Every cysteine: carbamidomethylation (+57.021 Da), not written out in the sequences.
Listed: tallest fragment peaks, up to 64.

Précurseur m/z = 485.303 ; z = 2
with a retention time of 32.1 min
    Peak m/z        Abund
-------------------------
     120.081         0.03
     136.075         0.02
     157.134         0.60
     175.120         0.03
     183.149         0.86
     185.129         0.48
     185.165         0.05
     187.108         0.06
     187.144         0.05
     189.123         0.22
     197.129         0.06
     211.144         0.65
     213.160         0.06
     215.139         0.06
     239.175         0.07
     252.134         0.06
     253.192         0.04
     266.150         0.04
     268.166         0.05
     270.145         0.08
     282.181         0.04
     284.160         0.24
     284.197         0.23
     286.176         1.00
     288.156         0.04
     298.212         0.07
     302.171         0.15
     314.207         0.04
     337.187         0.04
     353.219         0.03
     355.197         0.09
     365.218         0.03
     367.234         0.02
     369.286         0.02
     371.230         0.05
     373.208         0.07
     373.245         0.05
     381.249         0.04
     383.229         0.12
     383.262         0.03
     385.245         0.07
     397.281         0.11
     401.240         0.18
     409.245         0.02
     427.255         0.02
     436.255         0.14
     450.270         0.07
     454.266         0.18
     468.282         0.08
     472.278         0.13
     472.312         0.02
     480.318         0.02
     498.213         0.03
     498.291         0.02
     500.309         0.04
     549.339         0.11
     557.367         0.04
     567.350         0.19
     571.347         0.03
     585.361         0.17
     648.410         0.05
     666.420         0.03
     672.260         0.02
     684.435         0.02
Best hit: ALVSTLVPLG, probability 99%
Formula: C45H80N10O13; Calculated mass: 968.5906 Da; Intensity explained: 78%; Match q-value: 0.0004; From protein: Polymeric immunoglobulin receptor (PIGR, P01833); Species: Homo sapiens; Measured neutral mass: 968.591 Da; Cleavage: one end was not made by the enzyme
Peak assignments:
y3: 286.176
int. PL-CO: 183.149
int. PL: 211.144
a2: 157.134
b2: 185.129
int. STL-H2O: 284.160
b3: 284.197
y2: 189.123
b6-H2O: 567.350
b5-H2O: 454.266
int. LVST: 401.240
b6: 585.361
int. STL: 302.171
b5: 472.278
int. VST-H2O: 270.145
y4: 385.245
int. TL: 215.139
int. VS: 187.108
int. LV: 213.160
int. VP: 197.129
y3-H2O: 268.166
b4: 371.230
int. TL-CO: 187.144
int. LV-CO: 185.165
int. TLV: 314.207
a6: 557.367
int. VST: 288.156
b4-H2O: 353.219
b7-H2O: 666.420
y4-H2O: 367.234
b7: 684.435

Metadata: Source organism: Homo sapiens. Sample conditions: material: sputum. Digestion protease: trypsin. The data come from Q Exactive HF.